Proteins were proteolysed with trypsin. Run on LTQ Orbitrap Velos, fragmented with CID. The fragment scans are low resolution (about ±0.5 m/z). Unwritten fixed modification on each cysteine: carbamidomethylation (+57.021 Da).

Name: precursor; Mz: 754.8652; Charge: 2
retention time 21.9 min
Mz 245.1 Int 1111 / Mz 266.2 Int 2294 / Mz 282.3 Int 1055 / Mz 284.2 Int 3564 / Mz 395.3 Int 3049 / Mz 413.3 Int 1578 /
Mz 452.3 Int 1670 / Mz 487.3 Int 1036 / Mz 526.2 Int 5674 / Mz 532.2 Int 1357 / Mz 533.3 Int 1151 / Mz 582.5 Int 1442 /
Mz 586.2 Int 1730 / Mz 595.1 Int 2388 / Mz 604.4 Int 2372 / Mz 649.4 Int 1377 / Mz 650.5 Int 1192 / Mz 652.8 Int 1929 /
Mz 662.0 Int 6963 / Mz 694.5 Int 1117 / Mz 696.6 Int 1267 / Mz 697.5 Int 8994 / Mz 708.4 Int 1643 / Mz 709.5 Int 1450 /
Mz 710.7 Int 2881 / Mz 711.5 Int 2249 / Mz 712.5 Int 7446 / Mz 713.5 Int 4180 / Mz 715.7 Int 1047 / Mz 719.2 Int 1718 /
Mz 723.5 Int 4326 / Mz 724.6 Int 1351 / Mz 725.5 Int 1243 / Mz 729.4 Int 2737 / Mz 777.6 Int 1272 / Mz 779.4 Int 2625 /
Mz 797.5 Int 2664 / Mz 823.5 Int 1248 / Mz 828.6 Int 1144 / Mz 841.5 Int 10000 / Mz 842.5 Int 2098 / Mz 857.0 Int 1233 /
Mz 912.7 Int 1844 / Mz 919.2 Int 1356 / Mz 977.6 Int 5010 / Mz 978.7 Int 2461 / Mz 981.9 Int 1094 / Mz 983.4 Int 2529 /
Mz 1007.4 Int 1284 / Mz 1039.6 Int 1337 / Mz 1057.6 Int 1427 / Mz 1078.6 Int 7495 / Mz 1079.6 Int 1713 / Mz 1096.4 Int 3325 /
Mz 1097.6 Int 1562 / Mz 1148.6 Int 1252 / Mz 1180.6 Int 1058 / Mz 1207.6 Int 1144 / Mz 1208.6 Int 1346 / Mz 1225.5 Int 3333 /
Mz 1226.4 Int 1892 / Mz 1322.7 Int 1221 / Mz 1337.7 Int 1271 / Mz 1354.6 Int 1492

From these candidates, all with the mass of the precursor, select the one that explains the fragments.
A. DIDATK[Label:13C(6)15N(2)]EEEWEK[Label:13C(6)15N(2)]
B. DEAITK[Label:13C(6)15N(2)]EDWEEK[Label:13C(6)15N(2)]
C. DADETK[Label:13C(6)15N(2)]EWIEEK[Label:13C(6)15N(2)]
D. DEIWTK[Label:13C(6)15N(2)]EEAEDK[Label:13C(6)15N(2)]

C (DADETK[Label:13C(6)15N(2)]EWIEEK[Label:13C(6)15N(2)]). Matched ions (b and y): 7 for A, 7 for B, 18 for C and 4 for D.

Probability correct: 0.99
Ions assigned: {"841.5": "y6", "697.5": "y11(2+)", "1078.6": "y8", "712.5": "y5", "662.0": "y10(2+)", "526.2": "y4", "977.6": "y7", "713.5": "y5 isotope", "284.2": "y2", "1225.5": "b10", "1096.4": "b9", "779.4": "b7-H2O", "983.4": "b8", "978.7": "y7 isotope", "604.4": "y9(2+) or b10-H2O(2+)", "266.2": "y2-H2O", "842.5": "y6 isotope", "1226.4": "b10 isotope", "1079.6": "y8 isotope", "413.3": "y3", "1354.6": "b11", "532.2": "b5", "1208.6": "b10-NH3", "1322.7": "y10", "1207.6": "y9"}